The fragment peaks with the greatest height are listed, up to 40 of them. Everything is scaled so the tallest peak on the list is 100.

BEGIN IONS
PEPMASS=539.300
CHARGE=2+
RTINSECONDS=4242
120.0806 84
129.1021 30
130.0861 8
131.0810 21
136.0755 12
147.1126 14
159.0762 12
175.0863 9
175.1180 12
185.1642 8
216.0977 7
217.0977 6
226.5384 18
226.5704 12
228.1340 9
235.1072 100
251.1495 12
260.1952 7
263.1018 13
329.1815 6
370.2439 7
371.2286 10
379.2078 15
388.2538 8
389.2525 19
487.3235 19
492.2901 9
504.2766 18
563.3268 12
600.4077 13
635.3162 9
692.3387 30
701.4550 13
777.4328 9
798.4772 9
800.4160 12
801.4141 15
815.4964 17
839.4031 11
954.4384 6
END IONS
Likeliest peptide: DFNTLVQIK
Probability: 0.99
Competing matches: nothing close
Modified residues: none | Elemental formula: C49H80N12O15 | Calculated mass: 1076.5866 Da | Explained intensity: 57% | Bonds covered: 7 of 8 | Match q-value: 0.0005 | Observed mass: 1076.585 Da
Fragment assignments: 120.0806 imm(F) | 129.1021 y1-H2O+ | 130.0861 y1-NH3+ | 147.1126 y1+ | 216.0977 int. NT | 228.1340 int. VQ | 235.1072 a2+ | 260.1952 y2+ | 263.1018 b2+ | 329.1815 int. NTL | 370.2439 y3-H2O+ | 371.2286 y3-NH3+ | 388.2538 y3+ | 487.3235 y4+ | 600.4077 y5+ | 701.4550 y6+ | 798.4772 y7-NH3+ | 815.4964 y7+
Looks chimeric with: IHQLAVDFGMDTLR/3 at m/z 539.28, with 175.1180 y1+ | 251.1495 b2+ | 379.2078 b3+ | 389.2525 y3+ | 492.2901 b4+ | 504.2766 y4+ | 563.3268 b5+ | 635.3162 y5+ | 692.3387 y6+ | 839.4031 y7+ | 954.4384 y8+

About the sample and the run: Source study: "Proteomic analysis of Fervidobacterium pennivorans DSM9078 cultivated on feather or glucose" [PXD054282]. The sample originates from Fervidobacterium pennivorans DSM 9078. Sample details: strain: DSM 9078; genome: CP003260. The peptides result from digestion with trypsin. The instrument in this experiment was Orbitrap Exploris 480.